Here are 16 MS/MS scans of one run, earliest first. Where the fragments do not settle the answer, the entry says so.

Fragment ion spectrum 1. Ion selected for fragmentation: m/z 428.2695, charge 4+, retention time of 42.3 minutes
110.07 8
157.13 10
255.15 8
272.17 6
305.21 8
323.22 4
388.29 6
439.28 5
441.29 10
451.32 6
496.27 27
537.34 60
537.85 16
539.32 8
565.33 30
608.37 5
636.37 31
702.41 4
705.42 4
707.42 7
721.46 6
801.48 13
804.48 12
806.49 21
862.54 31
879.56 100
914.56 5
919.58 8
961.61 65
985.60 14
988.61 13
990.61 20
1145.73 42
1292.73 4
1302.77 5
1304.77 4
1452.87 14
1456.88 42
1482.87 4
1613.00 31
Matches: {"[TMTpro]-PYAIVGTK[TMTpro]PR": 0.99}
Formula: C67[13C]14H134N16[15N]4O19 | Calculated monoisotopic mass: 1709.0485 Da | Matched intensity: 42%
Peaks accounted for:
110.07 8 unknown
157.13 10 unknown
255.15 8 y2-NH3
272.17 6 y2
305.21 8 cleaved tag
323.22 4 unknown
388.29 6 unknown
439.28 5 unknown
441.29 10 unknown
451.32 6 unknown
496.27 27 unknown
537.34 60 a2
537.85 16 y7^2
539.32 8 unknown
565.33 30 b2
608.37 5 a3
636.37 31 b3
702.41 4 unknown
705.42 4 unknown
707.42 7 unknown
721.46 6 unknown
801.48 13 unknown
804.48 12 unknown
806.49 21 unknown
862.54 31 y5
879.56 100 unknown
914.56 5 unknown
919.58 8 unknown
961.61 65 y6
985.60 14 unknown
988.61 13 unknown
990.61 20 unknown
1145.73 42 y8
1292.73 4 unknown
1302.77 5 unknown
1304.77 4 unknown
1452.87 14 unknown
1456.88 42 unknown
1482.87 4 unknown
1613.00 31 unknown

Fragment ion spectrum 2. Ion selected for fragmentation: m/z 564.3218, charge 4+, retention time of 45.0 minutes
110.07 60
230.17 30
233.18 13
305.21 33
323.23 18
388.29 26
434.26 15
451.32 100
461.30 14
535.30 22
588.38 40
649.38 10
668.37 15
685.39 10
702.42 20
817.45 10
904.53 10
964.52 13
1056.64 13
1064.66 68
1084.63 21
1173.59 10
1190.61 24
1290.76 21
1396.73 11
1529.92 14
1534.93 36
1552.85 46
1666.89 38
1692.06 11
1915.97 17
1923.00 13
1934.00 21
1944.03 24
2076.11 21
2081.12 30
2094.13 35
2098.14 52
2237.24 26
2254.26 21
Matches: {"[TMTpro]-ETPK[TMTpro]PEFN[Deamidated]NHK[TMTpro]": 0.98}
Formula: C83[13C]21H163N19[15N]6O29 | Calculated monoisotopic mass: 2253.2575 Da | Matched intensity: 53%
Peaks accounted for:
110.07 60 imm. H
230.17 30 unknown
233.18 13 unknown
305.21 33 cleaved tag
323.23 18 unknown
388.29 26 unknown
434.26 15 b1
451.32 100 y1
461.30 14 unknown
535.30 22 b2
588.38 40 y2
649.38 10 unknown
668.37 15 unknown
685.39 10 y3-NH3
702.42 20 y3
817.45 10 y4
904.53 10 unknown
964.52 13 y5
1056.64 13 unknown
1064.66 68 b4
1084.63 21 unknown
1173.59 10 y7-NH3
1190.61 24 y7
1290.76 21 b6
1396.73 11 unknown
1529.92 14 unknown
1534.93 36 unknown
1552.85 46 b8
1666.89 38 b9
1692.06 11 unknown
1915.97 17 unknown
1923.00 13 unknown
1934.00 21 unknown
1944.03 24 unknown
2076.11 21 unknown
2081.12 30 unknown
2094.13 35 unknown
2098.14 52 unknown
2237.24 26 unknown
2254.26 21 precursor

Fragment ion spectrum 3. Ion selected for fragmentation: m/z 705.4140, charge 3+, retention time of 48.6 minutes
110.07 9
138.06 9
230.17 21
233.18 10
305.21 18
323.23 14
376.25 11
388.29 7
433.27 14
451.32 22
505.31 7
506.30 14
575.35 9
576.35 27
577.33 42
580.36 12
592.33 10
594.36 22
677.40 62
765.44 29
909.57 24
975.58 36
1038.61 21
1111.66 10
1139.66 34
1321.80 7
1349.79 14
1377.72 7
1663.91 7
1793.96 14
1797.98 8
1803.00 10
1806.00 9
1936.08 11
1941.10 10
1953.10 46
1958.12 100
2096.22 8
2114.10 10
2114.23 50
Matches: {"[TMTpro]-K[TMTpro]GN[Deamidated]ETPLGQEK[TMTpro]": 0.98}
Formula: C74[13C]21H159N17[15N]6O29 | Calculated monoisotopic mass: 2113.2201 Da | Matched intensity: 36%
Peaks accounted for:
110.07 9 unknown
138.06 9 unknown
230.17 21 unknown
233.18 10 unknown
305.21 18 cleaved tag
323.23 14 unknown
376.25 11 unknown
388.29 7 unknown
433.27 14 unknown
451.32 22 y1
505.31 7 unknown
506.30 14 unknown
575.35 9 unknown
576.35 27 unknown
577.33 42 unknown
580.36 12 y2
592.33 10 unknown
594.36 22 unknown
677.40 62 unknown
765.44 29 y4
909.57 24 b3
975.58 36 y6
1038.61 21 b4
1111.66 10 a5
1139.66 34 b5
1321.80 7 a7
1349.79 14 b7
1377.72 7 y10
1663.91 7 b10
1793.96 14 unknown
1797.98 8 unknown
1803.00 10 unknown
1806.00 9 unknown
1936.08 11 unknown
1941.10 10 unknown
1953.10 46 unknown
1958.12 100 unknown
2096.22 8 unknown
2114.10 10 unknown
2114.23 50 precursor

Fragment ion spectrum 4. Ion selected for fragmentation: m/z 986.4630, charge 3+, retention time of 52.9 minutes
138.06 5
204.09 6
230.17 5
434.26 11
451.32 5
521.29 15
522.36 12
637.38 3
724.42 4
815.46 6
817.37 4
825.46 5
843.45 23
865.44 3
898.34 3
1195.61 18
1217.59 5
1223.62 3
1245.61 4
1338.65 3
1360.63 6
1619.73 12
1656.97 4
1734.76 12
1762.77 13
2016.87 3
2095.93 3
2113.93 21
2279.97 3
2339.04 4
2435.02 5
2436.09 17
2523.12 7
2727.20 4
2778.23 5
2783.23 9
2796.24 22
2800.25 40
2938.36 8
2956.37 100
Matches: {"[TMTpro]-ESPPQPPADDGSEEPGSETSDAK[TMTpro] + a sodium ion in place of a proton (+21.982 Da) (site open)": 0.90}
Peaks accounted for:
138.06 5 unknown
204.09 6 unknown
230.17 5 unknown
434.26 11 b1
451.32 5 y1
521.29 15 b2
522.36 12 y2
637.38 3 y3
724.42 4 y4
815.46 6 a5
817.37 4 unknown
825.46 5 y5
843.45 23 b5
865.44 3 unknown
898.34 3 unknown
1195.61 18 y9
1217.59 5 unknown
1223.62 3 b9
1245.61 4 unknown
1338.65 3 b10
1360.63 6 unknown
1619.73 12 y13
1656.97 4 unknown
1734.76 12 y14
1762.77 13 b14
2016.87 3 unknown
2095.93 3 unknown
2113.93 21 unknown
2279.97 3 unknown
2339.04 4 unknown
2435.02 5 unknown
2436.09 17 unknown
2523.12 7 unknown
2727.20 4 unknown
2778.23 5 unknown
2783.23 9 unknown
2796.24 22 unknown
2800.25 40 unknown
2938.36 8 unknown
2956.37 100 unknown

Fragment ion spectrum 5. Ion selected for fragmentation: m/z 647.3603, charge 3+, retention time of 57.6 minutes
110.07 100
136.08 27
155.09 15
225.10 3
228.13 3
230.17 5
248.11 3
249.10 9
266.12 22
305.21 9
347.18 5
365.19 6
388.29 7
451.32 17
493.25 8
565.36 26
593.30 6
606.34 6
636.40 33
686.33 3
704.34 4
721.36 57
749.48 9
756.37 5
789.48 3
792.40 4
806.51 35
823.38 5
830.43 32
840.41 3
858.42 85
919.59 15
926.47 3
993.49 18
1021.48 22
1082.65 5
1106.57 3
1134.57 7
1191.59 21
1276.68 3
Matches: {"HQVQIDHYLGLANK[TMTpro]": 0.99}
Formula: C81[13C]7H139N23[15N]2O24 | Calculated monoisotopic mass: 1939.0600 Da | Matched intensity: 91%
Peaks accounted for:
110.07 100 imm. H
136.08 27 imm. Y
155.09 15 unknown
225.10 3 unknown
228.13 3 internal QV
230.17 5 unknown
248.11 3 b2-H2O
249.10 9 b2-NH3
266.12 22 b2
305.21 9 cleaved tag
347.18 5 b3-H2O
365.19 6 b3
388.29 7 unknown
451.32 17 y1
493.25 8 b4
565.36 26 y2
593.30 6 unknown
606.34 6 b5
636.40 33 y3
686.33 3 unknown
704.34 4 b6-NH3
721.36 57 b6
749.48 9 y4
756.37 5 unknown
789.48 3 y5-NH3
792.40 4 unknown
806.51 35 y5
823.38 5 unknown
830.43 32 a7
840.41 3 b7-H2O
858.42 85 b7
919.59 15 y6
926.47 3 unknown
993.49 18 a8
1021.48 22 b8
1082.65 5 y7
1106.57 3 a9
1134.57 7 b9
1191.59 21 b10
1276.68 3 unknown

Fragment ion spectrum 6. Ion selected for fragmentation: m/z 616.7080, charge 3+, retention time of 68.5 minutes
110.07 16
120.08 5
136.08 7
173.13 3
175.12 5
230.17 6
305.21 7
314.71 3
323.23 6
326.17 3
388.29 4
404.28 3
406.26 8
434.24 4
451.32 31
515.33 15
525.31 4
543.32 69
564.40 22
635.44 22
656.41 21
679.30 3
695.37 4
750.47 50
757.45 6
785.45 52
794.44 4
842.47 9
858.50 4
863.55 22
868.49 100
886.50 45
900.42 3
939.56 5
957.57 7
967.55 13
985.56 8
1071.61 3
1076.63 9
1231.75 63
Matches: {"[TMTpro]-THIETVIN[Deamidated]ALK[TMTpro]": 0.99}
Formula: C71[13C]14H144N16[15N]4O24 | Calculated monoisotopic mass: 1847.1013 Da | Matched intensity: 77%
Peaks accounted for:
110.07 16 imm. H
120.08 5 unknown
136.08 7 unknown
173.13 3 unknown
175.12 5 unknown
230.17 6 unknown
305.21 7 cleaved tag
314.71 3 unknown
323.23 6 unknown
326.17 3 unknown
388.29 4 unknown
404.28 3 unknown
406.26 8 b1
434.24 4 unknown
451.32 31 y1
515.33 15 a2
525.31 4 b2-H2O
543.32 69 b2
564.40 22 y2
635.44 22 y3
656.41 21 b3
679.30 3 unknown
695.37 4 unknown
750.47 50 y4
757.45 6 a4
785.45 52 b4
794.44 4 unknown
842.47 9 unknown
858.50 4 a5
863.55 22 y5
868.49 100 b5-H2O
886.50 45 b5
900.42 3 unknown
939.56 5 unknown
957.57 7 a6
967.55 13 b6-H2O
985.56 8 b6
1071.61 3 unknown
1076.63 9 unknown
1231.75 63 unknown

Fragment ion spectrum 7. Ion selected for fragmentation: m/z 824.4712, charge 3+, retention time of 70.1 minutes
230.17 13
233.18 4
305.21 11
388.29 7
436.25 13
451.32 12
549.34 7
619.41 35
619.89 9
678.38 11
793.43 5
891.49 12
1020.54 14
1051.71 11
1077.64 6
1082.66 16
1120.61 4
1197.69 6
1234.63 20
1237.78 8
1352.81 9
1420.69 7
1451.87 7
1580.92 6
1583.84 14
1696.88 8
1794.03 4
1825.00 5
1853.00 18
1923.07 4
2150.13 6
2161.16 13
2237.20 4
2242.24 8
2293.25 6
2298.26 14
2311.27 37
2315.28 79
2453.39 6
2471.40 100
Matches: {"[TMTpro]-MLENVEVN[Deamidated]GEK[TMTpro]PAK[TMTpro]": 0.99}
Formula: C90[13C]21H186N20[15N]6O33S | Calculated monoisotopic mass: 2470.3923 Da | Matched intensity: 54%
Peaks accounted for:
230.17 13 unknown
233.18 4 unknown
305.21 11 cleaved tag
388.29 7 unknown
436.25 13 b1
451.32 12 y1
549.34 7 b2
619.41 35 y3
619.89 9 unknown
678.38 11 b3
793.43 5 unknown
891.49 12 b5
1020.54 14 b6
1051.71 11 y4
1077.64 6 unknown
1082.66 16 unknown
1120.61 4 unknown
1197.69 6 unknown
1234.63 20 b8
1237.78 8 y6
1352.81 9 y7
1420.69 7 b10
1451.87 7 y8
1580.92 6 y9
1583.84 14 unknown
1696.88 8 unknown
1794.03 4 y11
1825.00 5 a11
1853.00 18 b11
1923.07 4 y12
2150.13 6 unknown
2161.16 13 unknown
2237.20 4 unknown
2242.24 8 unknown
2293.25 6 unknown
2298.26 14 unknown
2311.27 37 unknown
2315.28 79 unknown
2453.39 6 unknown
2471.40 100 precursor

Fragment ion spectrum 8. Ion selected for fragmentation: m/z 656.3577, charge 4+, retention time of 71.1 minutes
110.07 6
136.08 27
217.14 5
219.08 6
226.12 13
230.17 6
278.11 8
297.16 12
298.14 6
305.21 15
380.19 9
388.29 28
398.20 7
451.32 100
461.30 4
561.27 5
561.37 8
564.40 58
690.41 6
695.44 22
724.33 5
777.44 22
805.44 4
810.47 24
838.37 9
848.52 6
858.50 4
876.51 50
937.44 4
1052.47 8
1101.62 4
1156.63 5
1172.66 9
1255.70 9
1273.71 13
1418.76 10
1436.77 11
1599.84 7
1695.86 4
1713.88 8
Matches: {"VSEQK[TMTpro]PQATYYNVDMLK[TMTpro]": 0.99}
Formula: C105[13C]14H190N24[15N]4O35S | Calculated monoisotopic mass: 2621.4020 Da | Matched intensity: 83%
Peaks accounted for:
110.07 6 unknown
136.08 27 imm. Y
217.14 5 unknown
219.08 6 unknown
226.12 13 internal PQ
230.17 6 unknown
278.11 8 internal YN
297.16 12 internal PQA
298.14 6 b3-H2O
305.21 15 cleaved tag
380.19 9 unknown
388.29 28 unknown
398.20 7 internal PQAT
451.32 100 y1
461.30 4 unknown
561.27 5 internal PQATY
561.37 8 internal QK[TMTpro]
564.40 58 y2
690.41 6 internal EQK[TMTpro]
695.44 22 y3
724.33 5 internal PQATYY
777.44 22 internal SEQK[TMTpro]
805.44 4 unknown
810.47 24 y4
838.37 9 unknown
848.52 6 a5
858.50 4 b5-H2O
876.51 50 b5
937.44 4 unknown
1052.47 8 unknown
1101.62 4 b7
1156.63 5 unknown
1172.66 9 b8
1255.70 9 b9-H2O
1273.71 13 b9
1418.76 10 b10-H2O
1436.77 11 b10
1599.84 7 b11
1695.86 4 b12-H2O
1713.88 8 b12

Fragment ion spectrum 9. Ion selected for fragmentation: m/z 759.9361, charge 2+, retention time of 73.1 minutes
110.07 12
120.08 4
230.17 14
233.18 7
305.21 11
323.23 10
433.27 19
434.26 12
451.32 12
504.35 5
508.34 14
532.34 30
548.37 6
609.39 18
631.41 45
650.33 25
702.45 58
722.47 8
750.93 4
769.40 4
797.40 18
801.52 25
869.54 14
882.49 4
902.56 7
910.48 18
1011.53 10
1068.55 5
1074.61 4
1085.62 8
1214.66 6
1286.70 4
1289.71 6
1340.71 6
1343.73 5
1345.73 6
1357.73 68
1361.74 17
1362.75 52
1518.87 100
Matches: {"[TMTpro]-ETDFLTGK[TMTpro]": 0.99}
Formula: C56[13C]14H113N11[15N]4O21 | Calculated monoisotopic mass: 1517.8587 Da | Matched intensity: 41% | Peptide ends: one end was not made by the enzyme
Peaks accounted for:
110.07 12 unknown
120.08 4 imm. F
230.17 14 unknown
233.18 7 unknown
305.21 11 cleaved tag
323.23 10 unknown
433.27 19 unknown
434.26 12 b1
451.32 12 y1
504.35 5 unknown
508.34 14 y2
532.34 30 unknown
548.37 6 unknown
609.39 18 y3
631.41 45 unknown
650.33 25 b3
702.45 58 unknown
722.47 8 y4
750.93 4 precursor-H2O^2
769.40 4 a4
797.40 18 b4
801.52 25 unknown
869.54 14 y5
882.49 4 a5
902.56 7 unknown
910.48 18 b5
1011.53 10 b6
1068.55 5 b7
1074.61 4 unknown
1085.62 8 y7
1214.66 6 unknown
1286.70 4 unknown
1289.71 6 unknown
1340.71 6 unknown
1343.73 5 unknown
1345.73 6 unknown
1357.73 68 unknown
1361.74 17 unknown
1362.75 52 unknown
1518.87 100 precursor

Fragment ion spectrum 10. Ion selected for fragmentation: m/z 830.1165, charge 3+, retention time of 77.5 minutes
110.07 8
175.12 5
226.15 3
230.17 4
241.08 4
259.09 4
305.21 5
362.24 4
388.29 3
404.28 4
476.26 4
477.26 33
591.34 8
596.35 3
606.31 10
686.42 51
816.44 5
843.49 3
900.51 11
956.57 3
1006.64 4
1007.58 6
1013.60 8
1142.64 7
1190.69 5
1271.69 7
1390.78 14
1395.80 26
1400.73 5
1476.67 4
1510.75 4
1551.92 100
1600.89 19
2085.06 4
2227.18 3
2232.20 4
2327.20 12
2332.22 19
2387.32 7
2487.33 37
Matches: {"[TMTpro]-VGAFTVVC[Carbamidomethyl]K[Succinyl]DAEEAK[TMTpro]R": 0.35}
Peaks accounted for:
110.07 8 unknown
175.12 5 y1
226.15 3 unknown
230.17 4 unknown
241.08 4 unknown
259.09 4 unknown
305.21 5 cleaved tag
362.24 4 unknown
388.29 3 unknown
404.28 4 b1
476.26 4 unknown
477.26 33 unknown
591.34 8 unknown
596.35 3 unknown
606.31 10 unknown
686.42 51 unknown
816.44 5 unknown
843.49 3 unknown
900.51 11 unknown
956.57 3 unknown
1006.64 4 unknown
1007.58 6 y6
1013.60 8 unknown
1142.64 7 unknown
1190.69 5 unknown
1271.69 7 unknown
1390.78 14 unknown
1395.80 26 unknown
1400.73 5 unknown
1476.67 4 unknown
1510.75 4 y9
1551.92 100 unknown
1600.89 19 unknown
2085.06 4 y15
2227.18 3 unknown
2232.20 4 unknown
2327.20 12 unknown
2332.22 19 unknown
2387.32 7 unknown
2487.33 37 unknown

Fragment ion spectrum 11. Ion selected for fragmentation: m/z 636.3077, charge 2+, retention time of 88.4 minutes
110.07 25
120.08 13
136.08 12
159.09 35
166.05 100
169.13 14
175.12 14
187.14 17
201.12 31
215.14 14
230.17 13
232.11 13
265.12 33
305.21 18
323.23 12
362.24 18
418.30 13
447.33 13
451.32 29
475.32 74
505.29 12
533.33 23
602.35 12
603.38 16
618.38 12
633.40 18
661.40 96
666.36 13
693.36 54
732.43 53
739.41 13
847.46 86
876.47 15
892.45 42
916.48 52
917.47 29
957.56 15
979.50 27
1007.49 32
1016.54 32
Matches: {"[TMTpro]-GLWADC[Carbamidomethyl]VM[Oxidation]": 0.99}
Formula: C49[13C]7H87N11[15N]2O16S2 | Calculated monoisotopic mass: 1270.6011 Da | Matched intensity: 54% | Peptide ends: one end was not made by the enzyme
Peaks accounted for:
110.07 25 unknown
120.08 13 unknown
136.08 12 unknown
159.09 35 imm. W
166.05 100 y1
169.13 14 unknown
175.12 14 unknown
187.14 17 unknown
201.12 31 y2-CH4SO
215.14 14 unknown
230.17 13 unknown
232.11 13 unknown
265.12 33 y2
305.21 18 cleaved tag
323.23 12 unknown
362.24 18 b1
418.30 13 unknown
447.33 13 a2
451.32 29 unknown
475.32 74 b2
505.29 12 unknown
533.33 23 unknown
602.35 12 unknown
603.38 16 unknown
618.38 12 unknown
633.40 18 a3
661.40 96 b3
666.36 13 unknown
693.36 54 unknown
732.43 53 b4
739.41 13 unknown
847.46 86 b5
876.47 15 unknown
892.45 42 unknown
916.48 52 unknown
917.47 29 unknown
957.56 15 unknown
979.50 27 a6
1007.49 32 b6
1016.54 32 unknown

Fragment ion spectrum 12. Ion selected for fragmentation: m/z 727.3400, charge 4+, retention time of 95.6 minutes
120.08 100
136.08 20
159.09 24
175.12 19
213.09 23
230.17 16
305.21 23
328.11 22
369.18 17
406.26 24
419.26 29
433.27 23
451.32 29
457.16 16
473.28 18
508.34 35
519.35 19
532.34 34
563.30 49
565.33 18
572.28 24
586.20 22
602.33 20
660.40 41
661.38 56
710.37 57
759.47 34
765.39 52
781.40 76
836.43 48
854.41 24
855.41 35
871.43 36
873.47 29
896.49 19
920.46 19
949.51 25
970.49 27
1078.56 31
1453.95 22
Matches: {"[TMTpro]-EEFASTC[Carbamidomethyl]PDDEEIELAYEQVAR picked at isotope +1": 0.90}
Formula: C118[13C]7H190N28[15N]2O47S | Calculated monoisotopic mass: 2904.3296 Da | Matched intensity: 51%
Peaks accounted for:
120.08 100 imm. F
136.08 20 imm. Y
159.09 24 unknown
175.12 19 y1
213.09 23 internal PD
230.17 16 unknown
305.21 23 cleaved tag
328.11 22 internal PDD
369.18 17 unknown
406.26 24 a1
419.26 29 unknown
433.27 23 unknown
451.32 29 unknown
457.16 16 internal PDDE
473.28 18 y4
508.34 35 unknown
519.35 19 unknown
532.34 34 unknown
563.30 49 b2
565.33 18 unknown
572.28 24 unknown
586.20 22 internal PDDEE
602.33 20 y5
660.40 41 unknown
661.38 56 unknown
710.37 57 b3
759.47 34 unknown
765.39 52 y6
781.40 76 b4
836.43 48 y7
854.41 24 unknown
855.41 35 unknown
871.43 36 unknown
873.47 29 unknown
896.49 19 unknown
920.46 19 unknown
949.51 25 y8
970.49 27 unknown
1078.56 31 y9
1453.95 22 unknown

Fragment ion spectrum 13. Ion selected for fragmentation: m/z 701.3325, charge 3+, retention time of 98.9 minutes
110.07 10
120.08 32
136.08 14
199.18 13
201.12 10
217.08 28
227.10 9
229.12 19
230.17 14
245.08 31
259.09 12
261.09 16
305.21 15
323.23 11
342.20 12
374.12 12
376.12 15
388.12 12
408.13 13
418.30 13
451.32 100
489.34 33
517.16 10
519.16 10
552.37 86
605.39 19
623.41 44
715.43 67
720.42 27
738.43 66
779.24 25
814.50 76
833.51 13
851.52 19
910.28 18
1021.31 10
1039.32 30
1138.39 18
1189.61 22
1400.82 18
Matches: {"DEEEEM[Oxidation]MEVLLDATK[TMTpro]": 0.95}
Formula: C81[13C]7H145N17[15N]2O35S2 | Calculated monoisotopic mass: 2100.9767 Da | Matched intensity: 63%
Peaks accounted for:
110.07 10 unknown
120.08 32 unknown
136.08 14 unknown
199.18 13 unknown
201.12 10 internal EV-CO
217.08 28 a2
227.10 9 unknown
229.12 19 internal EV
230.17 14 unknown
245.08 31 b2
259.09 12 internal EE
261.09 16 internal ME
305.21 15 cleaved tag
323.23 11 unknown
342.20 12 internal EVL
374.12 12 b3
376.12 15 unknown
388.12 12 unknown
408.13 13 internal EM[Oxidation]M
418.30 13 unknown
451.32 100 y1
489.34 33 unknown
517.16 10 unknown
519.16 10 unknown
552.37 86 y2
605.39 19 y3-H2O
623.41 44 y3
715.43 67 unknown
720.42 27 y4-H2O
738.43 66 y4
779.24 25 b6
814.50 76 unknown
833.51 13 y5-H2O
851.52 19 y5
910.28 18 b7
1021.31 10 b8-H2O
1039.32 30 b8
1138.39 18 b9
1189.61 22 unknown
1400.82 18 unknown

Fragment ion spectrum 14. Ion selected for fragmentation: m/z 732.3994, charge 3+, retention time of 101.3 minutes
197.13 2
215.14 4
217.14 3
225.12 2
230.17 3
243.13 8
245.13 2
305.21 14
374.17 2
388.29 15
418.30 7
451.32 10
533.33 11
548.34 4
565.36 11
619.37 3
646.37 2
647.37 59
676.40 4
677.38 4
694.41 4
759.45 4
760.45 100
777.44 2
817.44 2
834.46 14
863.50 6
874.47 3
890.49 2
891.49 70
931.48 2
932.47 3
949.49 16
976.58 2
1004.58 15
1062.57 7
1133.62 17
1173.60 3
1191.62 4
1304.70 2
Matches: {"[TMTpro]-LDNLMLELDGT[Dehydrated]ENK[TMTpro]": 0.90}
Formula: C83[13C]14H161N19[15N]4O31S | Calculated monoisotopic mass: 2194.1801 Da | Matched intensity: 94%
Peaks accounted for:
197.13 2 unknown
215.14 4 internal LE-CO
217.14 3 internal LM-CO
225.12 2 internal LE-H2O
230.17 3 unknown
243.13 8 internal LE
245.13 2 internal LM
305.21 14 cleaved tag
374.17 2 internal MLE
388.29 15 unknown
418.30 7 b1
451.32 10 y1
533.33 11 b2
548.34 4 y2-NH3
565.36 11 y2
619.37 3 a3
646.37 2 unknown
647.37 59 b3
676.40 4 y3-H2O
677.38 4 y3-NH3
694.41 4 y3
759.45 4 unknown
760.45 100 b4
777.44 2 y4
817.44 2 y5-NH3
834.46 14 y5
863.50 6 a5
874.47 3 b5-NH3
890.49 2 unknown
891.49 70 b5
931.48 2 y6-H2O
932.47 3 y6-NH3
949.49 16 y6
976.58 2 a6
1004.58 15 b6
1062.57 7 y7
1133.62 17 b7
1173.60 3 y8-H2O
1191.62 4 y8
1304.70 2 y9

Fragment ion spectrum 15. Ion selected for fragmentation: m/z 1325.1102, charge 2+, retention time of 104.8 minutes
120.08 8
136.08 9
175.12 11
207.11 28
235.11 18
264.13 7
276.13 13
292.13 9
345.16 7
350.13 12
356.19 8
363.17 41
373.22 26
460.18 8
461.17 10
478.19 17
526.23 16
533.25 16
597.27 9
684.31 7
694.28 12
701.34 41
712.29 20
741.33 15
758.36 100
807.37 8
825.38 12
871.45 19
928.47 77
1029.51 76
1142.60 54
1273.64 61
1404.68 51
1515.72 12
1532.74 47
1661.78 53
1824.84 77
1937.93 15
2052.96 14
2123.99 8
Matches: {"SFQYADIYEQMMLTGLGPAC[Carbamidomethyl]PTR": 0.99}
Formula: C116H177N29O36S3 | Calculated monoisotopic mass: 2648.2073 Da | Matched intensity: 98%
Peaks accounted for:
120.08 8 imm. F
136.08 9 imm. Y
175.12 11 y1
207.11 28 a2
235.11 18 b2
264.13 7 internal QY-CO
276.13 13 internal FQ
292.13 9 internal QY
345.16 7 b3-H2O
350.13 12 internal YAD
356.19 8 y3-NH3
363.17 41 b3
373.22 26 y3
460.18 8 unknown
461.17 10 unknown
478.19 17 internal QYAD
526.23 16 b4
533.25 16 y4
597.27 9 b5
684.31 7 y6-NH3
694.28 12 b6-H2O
701.34 41 y6
712.29 20 b6
741.33 15 y7-NH3
758.36 100 y7
807.37 8 b7-H2O
825.38 12 b7
871.45 19 y8
928.47 77 y9
1029.51 76 y10
1142.60 54 y11
1273.64 61 y12
1404.68 51 y13
1515.72 12 y14-NH3
1532.74 47 y14
1661.78 53 y15
1824.84 77 y16
1937.93 15 y17
2052.96 14 y18
2123.99 8 y19

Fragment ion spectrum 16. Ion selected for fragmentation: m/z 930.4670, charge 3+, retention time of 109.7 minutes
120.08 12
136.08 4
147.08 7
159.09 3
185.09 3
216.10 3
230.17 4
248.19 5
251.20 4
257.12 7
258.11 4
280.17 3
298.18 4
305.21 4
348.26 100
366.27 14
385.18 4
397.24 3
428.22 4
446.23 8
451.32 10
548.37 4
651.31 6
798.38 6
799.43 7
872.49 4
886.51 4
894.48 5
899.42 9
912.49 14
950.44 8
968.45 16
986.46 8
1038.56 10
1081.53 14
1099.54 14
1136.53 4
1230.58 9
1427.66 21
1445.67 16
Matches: {"[TMTpro]-DAC[Carbamidomethyl]FTSLMNTLMTSLPSLVQQQ": 0.90}
Formula: C113[13C]7H198N28[15N]2O39S3 | Calculated monoisotopic mass: 2788.3770 Da | Matched intensity: 45% | Peptide ends: one end was not made by the enzyme
Peaks accounted for:
120.08 12 imm. F
136.08 4 unknown
147.08 7 y1
159.09 3 unknown
185.09 3 unknown
216.10 3 unknown
230.17 4 unknown
248.19 5 unknown
251.20 4 unknown
257.12 7 y2-H2O
258.11 4 y2-NH3
280.17 3 internal SLP-H2O
298.18 4 internal SLP
305.21 4 cleaved tag
348.26 100 unknown
366.27 14 unknown
385.18 4 y3-H2O
397.24 3 internal PSLV
428.22 4 unknown
446.23 8 unknown
451.32 10 unknown
548.37 4 unknown
651.31 6 b3
798.38 6 b4
799.43 7 y7
872.49 4 unknown
886.51 4 unknown
894.48 5 unknown
899.42 9 b5
912.49 14 unknown
950.44 8 unknown
968.45 16 b6-H2O
986.46 8 b6
1038.56 10 unknown
1081.53 14 b7-H2O
1099.54 14 b7
1136.53 4 unknown
1230.58 9 b8
1427.66 21 b10-H2O
1445.67 16 b10

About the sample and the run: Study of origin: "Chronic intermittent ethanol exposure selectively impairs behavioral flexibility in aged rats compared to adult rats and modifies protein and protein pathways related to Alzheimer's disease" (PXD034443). Sample from Rattus norvegicus. Hippocampus homogenized in 8 M urea/HEPES by sonication, reduced with TCEP, alkylated with iodoacetamide, trypsin digested; TMTpro labelled, fractionated, phosphopeptides enriched for phospho runs; analysed on Q Exactive HF. Sample details: material: hippocampus; time: young adult (8 weeks old at start); tmt mix: ethanol gavage and water gavage rats; fraction: 1. The peptides result from digestion with trypsin. Instrument used: Q Exactive HF.